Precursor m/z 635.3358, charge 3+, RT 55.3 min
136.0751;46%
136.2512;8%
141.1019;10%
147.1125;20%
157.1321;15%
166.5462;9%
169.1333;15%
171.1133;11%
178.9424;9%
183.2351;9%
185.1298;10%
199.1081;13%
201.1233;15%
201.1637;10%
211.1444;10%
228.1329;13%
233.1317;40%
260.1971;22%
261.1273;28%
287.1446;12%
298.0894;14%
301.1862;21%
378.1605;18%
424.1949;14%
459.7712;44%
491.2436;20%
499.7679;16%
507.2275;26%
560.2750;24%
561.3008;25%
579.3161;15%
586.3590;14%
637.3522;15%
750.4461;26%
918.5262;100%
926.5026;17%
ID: M(ox)IYTVTFNPAIDYVIK (90%)
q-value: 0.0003 | Protein match: Tagatose-6-phosphate kinase (pfkB, B0MH64) | Protein positions: 1-16
Matched peaks:
147.1125	y1
260.1971	y2
637.3522	y5
750.4461	y6
918.5262	y8
459.7712	y8++
261.1273	b2
424.1949	b3
507.2275	b4-H2O
233.1317	a2
157.1321	internal AI-CO
185.1298	internal AI
201.1233	internal TV
560.2750	internal PAIDY
136.0751	Y immonium

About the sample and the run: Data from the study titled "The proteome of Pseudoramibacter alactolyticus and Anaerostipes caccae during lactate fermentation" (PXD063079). Organisms in this study: Anaerostipes caccae and Pseudoramibacter alactolyticus. Conditions of this sample: material: cells; time: mid-exponential phase. Proteins were digested with trypsin. Spectra were acquired by HCD fragmentation; the instrument was Q Exactive.